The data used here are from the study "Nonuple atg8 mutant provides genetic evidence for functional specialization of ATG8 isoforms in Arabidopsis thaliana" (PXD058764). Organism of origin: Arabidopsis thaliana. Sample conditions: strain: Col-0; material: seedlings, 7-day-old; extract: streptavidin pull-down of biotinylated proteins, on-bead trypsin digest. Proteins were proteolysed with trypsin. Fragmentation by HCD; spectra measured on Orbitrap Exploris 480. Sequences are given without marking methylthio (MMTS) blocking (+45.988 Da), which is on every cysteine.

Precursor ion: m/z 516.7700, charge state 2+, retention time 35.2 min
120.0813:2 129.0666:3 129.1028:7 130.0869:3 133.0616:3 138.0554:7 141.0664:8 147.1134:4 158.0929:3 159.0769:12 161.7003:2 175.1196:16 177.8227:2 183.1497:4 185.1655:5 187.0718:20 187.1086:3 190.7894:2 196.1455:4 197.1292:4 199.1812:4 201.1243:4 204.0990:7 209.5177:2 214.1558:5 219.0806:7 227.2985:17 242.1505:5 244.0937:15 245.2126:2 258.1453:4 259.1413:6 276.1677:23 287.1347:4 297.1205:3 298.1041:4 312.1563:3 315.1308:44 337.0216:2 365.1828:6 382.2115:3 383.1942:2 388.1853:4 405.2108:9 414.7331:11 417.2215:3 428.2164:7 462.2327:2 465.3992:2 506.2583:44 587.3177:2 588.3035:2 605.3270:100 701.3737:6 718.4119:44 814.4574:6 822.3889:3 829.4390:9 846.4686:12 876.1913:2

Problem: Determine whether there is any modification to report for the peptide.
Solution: No modifications to list.

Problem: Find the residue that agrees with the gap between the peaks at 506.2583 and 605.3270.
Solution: The two peaks differ by 99.0687; this matches valine (V), residue mass 99.0684.

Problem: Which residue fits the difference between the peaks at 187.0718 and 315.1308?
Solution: A difference of 128.0590 is observed; it matches glutamine (Q), residue mass 128.0586.

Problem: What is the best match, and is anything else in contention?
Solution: ADQIVTETR
P(correct): 0.99
Could also be: none close

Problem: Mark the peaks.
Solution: y1 at 175.1196 | y2 at 276.1677 | y3 at 405.2108 | y4 at 506.2583 | y5 at 605.3270 | y6 at 718.4119 | y7 at 846.4686 | b2 at 187.0718 | b3 at 315.1308 | b4 at 428.2164 | y1-NH3 at 158.0929 | y2-NH3 at 259.1413 | y3-NH3 at 388.1853 | y5-H2O at 587.3177 | y5-NH3 at 588.3035 | y7-NH3 at 829.4390 | y7-H2O++ at 414.7331 | b3-H2O at 297.1205 | b3-NH3 at 298.1041 | a2 at 159.0769 | a3 at 287.1347 | int. VT at 201.1243 | int. QI-CO at 214.1558 | int. QI at 242.1505 | int. DQ at 244.0937

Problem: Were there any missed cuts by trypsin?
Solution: The peptide contains none.

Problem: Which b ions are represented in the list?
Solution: b2, b3 and b4.

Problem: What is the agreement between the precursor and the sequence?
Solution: The theoretical value, m/z 516.7696, yields a relative error of +0.7 ppm.

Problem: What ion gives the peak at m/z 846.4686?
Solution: The peak at m/z 846.4686 belongs to y7, i.e. the last 7 residues (QIVTETR), charge 1+.